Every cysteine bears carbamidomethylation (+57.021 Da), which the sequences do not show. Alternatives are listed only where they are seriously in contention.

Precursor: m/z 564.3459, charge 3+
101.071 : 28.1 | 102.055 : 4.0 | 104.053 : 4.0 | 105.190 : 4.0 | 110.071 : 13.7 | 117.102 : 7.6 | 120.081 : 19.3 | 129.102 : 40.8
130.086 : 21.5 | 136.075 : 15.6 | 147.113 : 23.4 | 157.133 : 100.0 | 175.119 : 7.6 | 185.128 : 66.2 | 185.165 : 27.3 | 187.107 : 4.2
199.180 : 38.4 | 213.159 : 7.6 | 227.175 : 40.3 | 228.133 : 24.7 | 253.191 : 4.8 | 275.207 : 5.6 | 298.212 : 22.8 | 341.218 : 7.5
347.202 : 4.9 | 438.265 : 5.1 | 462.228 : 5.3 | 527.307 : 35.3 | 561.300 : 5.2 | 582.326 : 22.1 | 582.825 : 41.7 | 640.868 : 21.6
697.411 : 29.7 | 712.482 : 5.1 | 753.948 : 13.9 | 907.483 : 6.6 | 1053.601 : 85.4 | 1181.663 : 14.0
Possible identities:
- ALILVQPEDRPALKK 0.99
Modified residues: none
Monoisotopic mass: 1690.0141 Da
Error: +1.0 ppm
Backbone bonds with an ion: 8 of 14
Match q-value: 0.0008
Precursor neutral mass: 1690.016 Da
Residues the ladder does not order: A1-L2, P7-D9, R10-L13
Annotated peaks: 101.071 Imm-Q | 102.055 Imm-E | 129.102 y1-H2O | 130.086 y1-NH3 | 147.113 y1 | 157.133 a2 | 185.128 b2 | 185.165 int LV-CO | 199.180 int LI-CO | 213.159 int LV | 227.175 int LI | 228.133 int VQ | 275.207 y2 | 298.212 b3 | 341.218 int LVQ | 527.307 y9 2+ | 582.326 y10-H2O 2+ | 582.825 y10-NH3 2+ | 640.868 y11 2+ | 697.411 y12 2+ | 712.482 y6 | 753.948 y13 2+ | 1053.601 y9 | 1181.663 y10

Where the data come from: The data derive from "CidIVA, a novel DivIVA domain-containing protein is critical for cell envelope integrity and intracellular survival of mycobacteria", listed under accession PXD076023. FLAG immunoprecipitation from cell lysates; reduction with TCEP, alkylation with iodoacetamide, trypsin digestion 16 h at 37 °C, C18 cleanup; LC-MS/MS on Orbitrap, Proteome Discoverer results. Sample details: organism: Mycobacterium smegmatis; material: cell lysate immunoprecipitate; treatment: anti-FLAG pull-down; time: 12 h growth. Digestion protease: trypsin. MS2 spectra: HCD, acquired on orbitrap.